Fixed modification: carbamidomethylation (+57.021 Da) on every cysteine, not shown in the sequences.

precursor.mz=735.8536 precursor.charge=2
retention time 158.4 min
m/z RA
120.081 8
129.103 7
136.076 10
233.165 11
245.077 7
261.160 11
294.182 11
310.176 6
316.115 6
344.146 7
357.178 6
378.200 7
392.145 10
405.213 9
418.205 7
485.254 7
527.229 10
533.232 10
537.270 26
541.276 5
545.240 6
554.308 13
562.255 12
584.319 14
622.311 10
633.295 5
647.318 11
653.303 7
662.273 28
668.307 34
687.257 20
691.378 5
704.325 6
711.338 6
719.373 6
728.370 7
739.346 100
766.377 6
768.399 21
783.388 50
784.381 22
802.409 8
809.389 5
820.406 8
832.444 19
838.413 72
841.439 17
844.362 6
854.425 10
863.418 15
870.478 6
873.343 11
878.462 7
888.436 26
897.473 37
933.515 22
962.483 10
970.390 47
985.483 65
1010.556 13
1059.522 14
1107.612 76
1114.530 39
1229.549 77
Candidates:
- AAVDEFVAMNEFK (prob. 99%)
Modified residues: none; Error: +4.5 ppm; Intensity explained: 41%; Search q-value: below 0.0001; From protein: ATP synthase subunit alpha (BN1205_044830, A0A0F7UU73); Species: Toxoplasma gondii
Interpreted peaks:
ion	m/z
y(2) +FK	294.182
y(4) +NE	537.270
y(5) +M	668.307
y(6) +A	739.346
y(7) +V	838.413
y(8) +F	985.483
y(9) +E	1114.530
y(10) +D	1229.549
b(4)	357.178
b(6) +EF	633.295
y(1)-H2O	129.103
y(3)-H2O	405.213
y(7)-H2O	820.406
internal VDE	344.146
internal DEF	392.145
immonium F	120.081
Probably co-isolated: IFTPLLHEIEEK (2+, m/z 734.91): b(2) 261.160, y(6) 784.381, y(7) 897.473, y(8) 1010.556, y(9) 1107.612

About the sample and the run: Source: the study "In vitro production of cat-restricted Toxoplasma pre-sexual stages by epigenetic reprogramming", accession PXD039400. The study covers Homo sapiens and Toxoplasma gondii RH. Recorded for this sample: strain: RH AP2XII-1 mAID / AP2XI-2 mAID; material: infected human foreskin fibroblast cells; genotype: AP2XII-1 and AP2XI-2 conditional double knockdown (auxin-inducible degron); treatment: indole-3-acetic acid (AP2 depletion); time: 48 h; medium: DMEM with 10% fetal bovine serum. The proteins had been digested by trypsin. The experiment used Q Exactive HF as its mass spectrometer.